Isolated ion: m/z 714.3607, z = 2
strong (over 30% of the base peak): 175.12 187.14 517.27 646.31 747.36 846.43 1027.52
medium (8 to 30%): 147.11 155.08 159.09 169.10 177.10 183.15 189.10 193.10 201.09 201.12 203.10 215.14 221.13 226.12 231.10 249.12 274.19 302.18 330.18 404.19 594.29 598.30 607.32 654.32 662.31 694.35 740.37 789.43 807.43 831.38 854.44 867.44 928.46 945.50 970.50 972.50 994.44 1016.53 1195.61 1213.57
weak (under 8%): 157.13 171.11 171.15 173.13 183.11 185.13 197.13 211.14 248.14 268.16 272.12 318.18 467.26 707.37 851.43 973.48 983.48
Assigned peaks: {"147.11": "y1+ +K", "594.29": "y4+ +FE(cam)N", "707.37": "y5+ +I", "854.44": "y6+ +F", "983.48": "y7+ +E", "1213.57": "y9+ +TE", "215.14": "b2+ +TL", "197.13": "b2-H2O+", "187.14": "a2+"}
Putative peptide: TLTEEFIFE(cam)NK (prob. 25%) or other (prob. 75%)
Precursor neutral mass: 1426.707 Da

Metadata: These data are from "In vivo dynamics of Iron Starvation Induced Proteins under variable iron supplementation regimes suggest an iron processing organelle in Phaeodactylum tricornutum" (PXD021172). The sample analysed here came from Phaeodactylum tricornutum. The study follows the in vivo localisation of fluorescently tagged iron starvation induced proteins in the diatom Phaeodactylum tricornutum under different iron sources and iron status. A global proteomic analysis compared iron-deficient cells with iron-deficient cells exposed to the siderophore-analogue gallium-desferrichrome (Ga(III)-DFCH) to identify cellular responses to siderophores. Cells grown in Mf medium, then 3 days iron-deficient ± 1 µM Ga(III)-DFCH; sonication with digitonin, acetone precipitation, trypsin digestion, ZipTip desalting; nanoLC C18 50 cm, 2 h gradient, Q Exactive Plus, HCD Top20 DDA. Sample details: material: cells. Digestion of the proteins employed trypsin. Mass spectrometer used: Q Exactive Plus.